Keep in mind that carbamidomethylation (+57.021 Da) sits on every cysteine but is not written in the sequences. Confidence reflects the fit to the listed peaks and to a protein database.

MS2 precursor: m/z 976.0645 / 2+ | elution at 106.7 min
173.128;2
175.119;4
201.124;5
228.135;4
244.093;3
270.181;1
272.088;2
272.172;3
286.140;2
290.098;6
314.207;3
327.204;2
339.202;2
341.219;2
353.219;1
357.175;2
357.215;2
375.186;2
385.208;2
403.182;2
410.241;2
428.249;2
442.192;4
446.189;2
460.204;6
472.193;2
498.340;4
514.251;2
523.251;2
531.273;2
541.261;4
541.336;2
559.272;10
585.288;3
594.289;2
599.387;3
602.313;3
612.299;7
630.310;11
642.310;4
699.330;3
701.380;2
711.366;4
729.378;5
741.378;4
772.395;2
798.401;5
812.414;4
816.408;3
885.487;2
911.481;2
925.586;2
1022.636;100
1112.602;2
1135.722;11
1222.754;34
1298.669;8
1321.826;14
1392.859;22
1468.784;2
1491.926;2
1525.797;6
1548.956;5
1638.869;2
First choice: SSDIGVAVSIPGGLVTPIIR
How sure: 0.99
Modified residues: none | Molecular formula: C87H151N23O27 | Calculated mass: 1950.1150 Da | Precursor mass error: -0.3 ppm | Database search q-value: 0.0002
Marked peaks:
175.119	y1
228.135	internal-GVA
270.181	internal-IGV
272.088	b3-H2O
286.140	internal-DIG
290.098	b3
327.204	internal-GVAV
341.219	internal-IGVA
357.215	internal-VAVS
375.186	a4
385.208	internal-DIGV
403.182	b4
442.192	b5-H2O
460.204	b5
498.340	y4
541.261	b6-H2O
559.272	b6
599.387	y5
602.313	a7
612.299	b7-H2O
630.310	b7
701.380	a8
711.366	b8-H2O
729.378	b8
798.401	b9-H2O
816.408	b9
911.481	b10-H2O
925.586	y9
1022.636	y10
1135.722	y11
1222.754	y12
1321.826	y13
1392.859	y14
1491.926	y15
1548.956	y16
Likely also present: SLILGGIGENLIENSGLPR, 2+, precursor 976.54. Ions: b2 201.124, y2 272.172, b3 314.207, b6 541.336, y7 772.395, y10 1112.602, y12 1298.669, y14 1468.784, y15 1525.797

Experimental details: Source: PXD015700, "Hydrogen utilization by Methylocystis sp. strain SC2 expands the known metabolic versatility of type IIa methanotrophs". Organism(s): Methylocystis hydrogenophila. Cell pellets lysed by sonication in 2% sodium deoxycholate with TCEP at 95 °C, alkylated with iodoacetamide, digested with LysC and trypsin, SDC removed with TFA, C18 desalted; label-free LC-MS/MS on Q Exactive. Conditions of this sample: strain: SC2; material: cells. Digestion protease: trypsin. For these measurements the instrument was Q Exactive.